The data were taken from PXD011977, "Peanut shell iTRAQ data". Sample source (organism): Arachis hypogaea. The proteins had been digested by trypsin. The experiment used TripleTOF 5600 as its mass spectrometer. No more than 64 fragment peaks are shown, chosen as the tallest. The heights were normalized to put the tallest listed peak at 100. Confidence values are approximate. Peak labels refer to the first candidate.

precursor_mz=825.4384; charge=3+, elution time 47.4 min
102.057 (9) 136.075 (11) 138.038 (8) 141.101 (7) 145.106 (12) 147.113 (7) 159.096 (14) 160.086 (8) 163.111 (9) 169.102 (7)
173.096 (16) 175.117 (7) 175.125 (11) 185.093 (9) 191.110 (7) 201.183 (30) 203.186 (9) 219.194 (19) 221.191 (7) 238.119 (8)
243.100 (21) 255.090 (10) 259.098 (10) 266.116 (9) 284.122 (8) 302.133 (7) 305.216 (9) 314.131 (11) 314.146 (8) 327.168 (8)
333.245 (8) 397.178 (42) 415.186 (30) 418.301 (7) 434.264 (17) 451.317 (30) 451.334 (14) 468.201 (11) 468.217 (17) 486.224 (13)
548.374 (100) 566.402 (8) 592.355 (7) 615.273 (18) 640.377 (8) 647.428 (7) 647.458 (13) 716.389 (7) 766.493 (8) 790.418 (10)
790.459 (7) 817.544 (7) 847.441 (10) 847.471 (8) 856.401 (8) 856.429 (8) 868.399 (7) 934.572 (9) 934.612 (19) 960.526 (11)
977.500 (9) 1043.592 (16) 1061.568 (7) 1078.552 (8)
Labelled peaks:
- b2, 243.10
- internal EAT, 302.13
- whole tag, 305.22
- b3, 314.13
- b4-H2O, 397.18
- b4, 415.19
- y1, 451.32
- b5-H2O, 468.20
- b5, 486.22
- y2, 548.37
- b6, 615.27
- y3, 647.43
- y5, 817.54
- b8, 856.40
Interpretation: [Acetyl]-AEATAEQLAATTINDDGIVPK[iTRAQ8plex]
Estimated confidence: 0.99
Chemical formula: C99[13C]7H176N27[15N]O39 | Monoisotopic mass: 2473.2855 Da | Intensity explained: 38% | Order not fixed by the main ion series: A1-E2, Q7-L8, A9-D16, G17-I18